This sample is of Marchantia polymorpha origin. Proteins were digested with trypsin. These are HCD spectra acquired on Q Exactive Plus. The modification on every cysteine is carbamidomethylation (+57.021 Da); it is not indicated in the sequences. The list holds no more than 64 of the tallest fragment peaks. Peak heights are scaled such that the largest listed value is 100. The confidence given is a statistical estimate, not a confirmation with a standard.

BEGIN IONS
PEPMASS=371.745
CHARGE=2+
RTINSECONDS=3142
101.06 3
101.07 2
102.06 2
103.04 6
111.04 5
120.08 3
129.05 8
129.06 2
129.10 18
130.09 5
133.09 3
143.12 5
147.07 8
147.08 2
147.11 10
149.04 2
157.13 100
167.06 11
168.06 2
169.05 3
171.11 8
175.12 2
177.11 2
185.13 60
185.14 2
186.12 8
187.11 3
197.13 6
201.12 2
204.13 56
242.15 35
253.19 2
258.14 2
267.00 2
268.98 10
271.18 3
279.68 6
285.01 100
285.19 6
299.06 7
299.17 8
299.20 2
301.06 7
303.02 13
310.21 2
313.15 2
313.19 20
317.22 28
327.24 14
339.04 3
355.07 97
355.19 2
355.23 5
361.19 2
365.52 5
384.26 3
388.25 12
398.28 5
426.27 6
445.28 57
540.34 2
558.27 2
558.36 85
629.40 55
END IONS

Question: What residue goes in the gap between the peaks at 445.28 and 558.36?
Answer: The interval measures 113.08 and matches leucine or isoleucine (L/I), residue mass 113.08.

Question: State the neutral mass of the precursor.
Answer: First m/z − 1.00728, then × 2: 741.475 Da.

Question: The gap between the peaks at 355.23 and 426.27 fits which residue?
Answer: Observed 71.04, residue mass 71.04, matched to alanine (A).

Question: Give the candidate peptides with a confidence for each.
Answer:
1. LALGAIGK	99%

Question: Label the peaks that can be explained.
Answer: GA-CO internal (101.07) | GA internal (129.06) | y1-H2O (129.10) | y1-NH3 (130.09) | LG-CO internal (143.12) | y1 (147.11) | a2 (157.13) | LG internal (171.11) | b2 (185.13) | y2-H2O (186.12) | y2-NH3 (187.11) | y2 (204.13) | ALG internal (242.15) | y6++ (279.68) | GAIG internal (299.17) | ALGA internal (313.19) | y3 (317.22) | a4 (327.24) | b4 (355.23) | y4 (388.25) | a5 (398.28) | b5 (426.27) | y5 (445.28) | y6 (558.36) | y7 (629.40)